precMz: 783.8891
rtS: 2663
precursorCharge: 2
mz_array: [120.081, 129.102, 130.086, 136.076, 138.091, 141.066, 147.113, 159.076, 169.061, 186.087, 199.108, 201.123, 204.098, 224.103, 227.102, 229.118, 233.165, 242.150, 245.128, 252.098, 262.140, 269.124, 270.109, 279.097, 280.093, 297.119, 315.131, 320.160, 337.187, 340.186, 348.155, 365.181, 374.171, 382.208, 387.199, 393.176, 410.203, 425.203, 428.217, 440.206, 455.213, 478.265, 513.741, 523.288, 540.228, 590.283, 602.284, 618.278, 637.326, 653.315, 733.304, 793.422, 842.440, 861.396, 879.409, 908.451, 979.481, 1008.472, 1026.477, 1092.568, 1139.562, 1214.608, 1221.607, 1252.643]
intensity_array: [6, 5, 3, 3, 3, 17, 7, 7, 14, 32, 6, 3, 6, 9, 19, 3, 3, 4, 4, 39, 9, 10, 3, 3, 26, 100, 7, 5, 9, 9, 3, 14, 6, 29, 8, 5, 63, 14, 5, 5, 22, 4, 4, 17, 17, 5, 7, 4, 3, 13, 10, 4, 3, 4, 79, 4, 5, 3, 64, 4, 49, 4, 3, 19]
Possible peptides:
1. E[+57.0215]QIIFPEIDYDK: 70%
2. another sequence or form: 30%
Matched peaks: 120.081 F immonium | 129.102 y(1)-H2O | 130.086 y(1)-NH3 | 136.076 Y immonium | 147.113 y(1) | 159.076 a(1) | 199.108 PE-CO internal | 201.123 ID-CO internal | 227.102 PE internal | 229.118 ID internal | 242.150 QI internal | 245.128 FP internal | 262.140 y(2) | 279.097 DY internal | 297.119 b(2)-H2O | 315.131 b(2) | 340.186 PEI internal | 374.171 FPE internal | 410.203 b(3)-H2O | 425.203 y(3) | 428.217 b(3) | 440.206 y(7)(2+) | 455.213 PEID internal | 513.741 y(8)(2+) | 523.288 b(4)-H2O | 540.228 y(4) | 618.278 PEIDY internal | 653.315 y(5) | 733.304 PEIDYD internal | 861.396 y(7)-H2O | 879.409 y(7) | 1008.472 y(8)-H2O | 1026.477 y(8) | 1139.562 y(9) | 1252.643 y(10)

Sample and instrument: The sample: method: data-dependent acquisition. Digestion was done with trypsin. The technique used to fragment the peptides was HCD.